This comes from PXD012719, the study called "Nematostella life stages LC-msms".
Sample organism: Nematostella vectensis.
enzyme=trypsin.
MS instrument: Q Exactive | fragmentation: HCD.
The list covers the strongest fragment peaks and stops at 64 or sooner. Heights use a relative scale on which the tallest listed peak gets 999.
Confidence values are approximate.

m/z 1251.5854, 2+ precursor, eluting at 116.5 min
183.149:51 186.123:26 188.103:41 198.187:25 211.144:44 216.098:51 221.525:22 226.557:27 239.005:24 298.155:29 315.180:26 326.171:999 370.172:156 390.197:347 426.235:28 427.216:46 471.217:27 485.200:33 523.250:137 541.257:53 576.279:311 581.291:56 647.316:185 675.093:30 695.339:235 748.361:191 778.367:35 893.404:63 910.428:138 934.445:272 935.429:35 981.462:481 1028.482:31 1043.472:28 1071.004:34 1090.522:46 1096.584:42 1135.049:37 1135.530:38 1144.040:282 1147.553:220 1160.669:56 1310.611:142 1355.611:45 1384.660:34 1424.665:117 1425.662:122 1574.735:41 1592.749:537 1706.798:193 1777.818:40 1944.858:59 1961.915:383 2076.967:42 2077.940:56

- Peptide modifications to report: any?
  No, there is none to report.

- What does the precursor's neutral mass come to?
  2501.156 Da, i.e. (m/z − 1.00728) × 2.

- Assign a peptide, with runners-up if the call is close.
  NTPLDPSANPANYGGVWTAWKDQ - confident

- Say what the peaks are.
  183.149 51 internal PL-CO
186.123 26 unassigned
188.103 41 a2
198.187 25 unassigned
211.144 44 internal PL
216.098 51 b2
221.525 22 unassigned
226.557 27 unassigned
239.005 24 unassigned
298.155 29 unassigned
315.180 26 internal WK
326.171 999 internal PLD
370.172 156 internal PSAN
390.197 347 y3
426.235 28 b4
427.216 46 internal TPLD
471.217 27 unassigned
485.200 33 unassigned
523.250 137 b5-H2O
541.257 53 b5
576.279 311 y4
581.291 56 internal PLDPSA
647.316 185 y5
675.093 30 unassigned
695.339 235 unassigned
748.361 191 y6
778.367 35 b8-H2O
893.404 63 b9-NH3
910.428 138 b9
934.445 272 y7
935.429 35 unassigned
981.462 481 y18(2+)
1028.482 31 unassigned
1043.472 28 unassigned
1071.004 34 unassigned
1090.522 46 y9
1096.584 42 unassigned
1135.049 37 y21-H2O(2+)
1135.530 38 y21-NH3(2+)
1144.040 282 y21(2+)
1147.553 220 y10
1160.669 56 unassigned
1310.611 142 y11
1355.611 45 b13
1384.660 34 unassigned
1424.665 117 y12
1425.662 122 y12 iso1
1574.735 41 y14-H2O
1592.749 537 y14
1706.798 193 y15
1777.818 40 y16
1944.858 59 y18-NH3
1961.915 383 y18
2076.967 42 y19
2077.940 56 unassigned

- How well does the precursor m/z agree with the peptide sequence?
  Using the theoretical m/z of 1251.5879, one obtains an error of -2.0 ppm.

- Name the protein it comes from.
  Sulfatase N-terminal domain-containing protein (NEMVEDRAFT_v1g157973, A7RFN2), residues 486 to 508.

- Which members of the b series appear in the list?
  b2, b4, b5, b9 and b13.

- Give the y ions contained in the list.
  y3, y4, y5, y6, y7, y9, y10, y11, y12, y14, y15, y16, y18, y19 and y21.